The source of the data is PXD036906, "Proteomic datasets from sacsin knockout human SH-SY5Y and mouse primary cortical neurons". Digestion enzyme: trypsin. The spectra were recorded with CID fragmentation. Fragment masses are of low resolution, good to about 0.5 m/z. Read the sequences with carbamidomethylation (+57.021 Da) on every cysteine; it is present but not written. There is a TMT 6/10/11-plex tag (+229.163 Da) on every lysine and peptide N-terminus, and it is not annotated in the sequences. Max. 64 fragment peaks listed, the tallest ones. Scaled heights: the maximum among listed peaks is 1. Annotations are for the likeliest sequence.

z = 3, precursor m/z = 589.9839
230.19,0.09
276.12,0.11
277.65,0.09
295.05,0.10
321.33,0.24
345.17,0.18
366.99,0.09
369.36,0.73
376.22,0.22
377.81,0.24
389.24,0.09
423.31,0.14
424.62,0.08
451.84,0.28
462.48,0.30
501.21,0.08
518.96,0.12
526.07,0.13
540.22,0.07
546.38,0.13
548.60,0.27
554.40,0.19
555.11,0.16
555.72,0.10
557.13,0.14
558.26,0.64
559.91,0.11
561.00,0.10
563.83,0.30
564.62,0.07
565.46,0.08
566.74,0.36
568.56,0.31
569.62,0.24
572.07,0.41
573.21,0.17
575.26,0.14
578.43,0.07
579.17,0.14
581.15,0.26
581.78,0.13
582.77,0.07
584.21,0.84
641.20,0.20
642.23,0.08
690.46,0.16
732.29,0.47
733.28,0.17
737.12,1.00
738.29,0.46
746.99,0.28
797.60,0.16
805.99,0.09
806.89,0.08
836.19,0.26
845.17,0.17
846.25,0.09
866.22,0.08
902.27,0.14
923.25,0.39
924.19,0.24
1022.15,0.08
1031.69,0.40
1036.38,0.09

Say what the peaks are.
y2 at 276.12, y3 at 389.24, y4 at 526.07, y6 at 737.12, y6++ at 369.36, y7 at 866.22, y8 at 923.25, y8++ at 462.48, y9 at 1036.38, y9++ at 518.96, b3 at 501.21, b4 at 572.07, b5 at 732.29, b6 at 845.17, b7 at 902.27, b7++ at 451.84, b11++ at 690.46, b12++ at 746.99, b13++ at 797.60, y7-H2O++ at 424.62, b9-H2O++ at 555.72, y11+++ or b6++ at 423.31, parent-H2O+++ at 584.21, b4 iso1 at 573.21, b5 iso1 at 733.28, y6 iso1 at 738.29, b6 iso1 at 846.25, y8 iso1 at 924.19

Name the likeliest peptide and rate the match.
{"AVTACLGEPNHITR": "firm, 99%"}